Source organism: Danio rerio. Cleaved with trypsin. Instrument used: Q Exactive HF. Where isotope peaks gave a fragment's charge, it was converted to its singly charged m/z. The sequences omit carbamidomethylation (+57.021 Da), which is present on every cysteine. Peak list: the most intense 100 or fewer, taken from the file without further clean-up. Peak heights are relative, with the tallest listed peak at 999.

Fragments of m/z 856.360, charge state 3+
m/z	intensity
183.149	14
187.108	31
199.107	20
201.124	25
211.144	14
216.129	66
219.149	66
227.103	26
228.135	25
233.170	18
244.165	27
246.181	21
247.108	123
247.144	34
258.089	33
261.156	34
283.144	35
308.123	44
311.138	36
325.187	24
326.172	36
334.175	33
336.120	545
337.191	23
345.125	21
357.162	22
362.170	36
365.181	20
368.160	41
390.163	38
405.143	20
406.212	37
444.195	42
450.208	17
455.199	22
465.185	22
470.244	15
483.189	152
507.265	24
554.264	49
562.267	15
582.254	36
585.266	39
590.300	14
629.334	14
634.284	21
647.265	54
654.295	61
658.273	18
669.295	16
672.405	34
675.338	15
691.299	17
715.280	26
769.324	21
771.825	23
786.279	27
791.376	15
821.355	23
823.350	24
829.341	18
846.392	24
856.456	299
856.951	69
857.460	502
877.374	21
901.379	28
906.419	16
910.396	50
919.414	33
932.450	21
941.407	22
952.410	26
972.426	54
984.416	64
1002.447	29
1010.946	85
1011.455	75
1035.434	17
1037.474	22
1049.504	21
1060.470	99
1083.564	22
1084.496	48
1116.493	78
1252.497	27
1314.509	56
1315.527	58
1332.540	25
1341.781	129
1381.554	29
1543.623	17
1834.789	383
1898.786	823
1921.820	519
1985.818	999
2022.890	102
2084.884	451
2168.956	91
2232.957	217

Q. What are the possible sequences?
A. DGYFVSPCVLDNCRDDM[Oxidation]TCVK
Assignment confidence: 99%
Not ruled out: none in contention

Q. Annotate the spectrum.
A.
246.181 → y2
406.212 → y3
507.265 → y4
654.295 → y5
769.324 → y6
1314.509 → y10
715.280 → y11++
771.825 → y12++
821.355 → y13++
901.379 → y14++
1898.786 → y15
1985.818 → y16
2084.884 → y17
1116.493 → y18++
336.120 → b3
483.189 → b4
582.254 → b5
669.295 → b6
590.300 → y5-CH4SO
1834.789 → y15-CH4SO
1921.820 → y16-CH4SO
984.416 → y16-H2O++
308.123 → a3
554.264 → a5
187.108 → internal VS
219.149 → internal FV-CO
247.144 → internal FV
258.089 → internal PC
283.144 → internal YF-CO
311.138 → internal YF
334.175 → internal FVS
345.125 → internal SPC
357.162 → internal PCV
368.160 → internal GYF
470.244 → internal PCVL
585.266 → internal PCVLD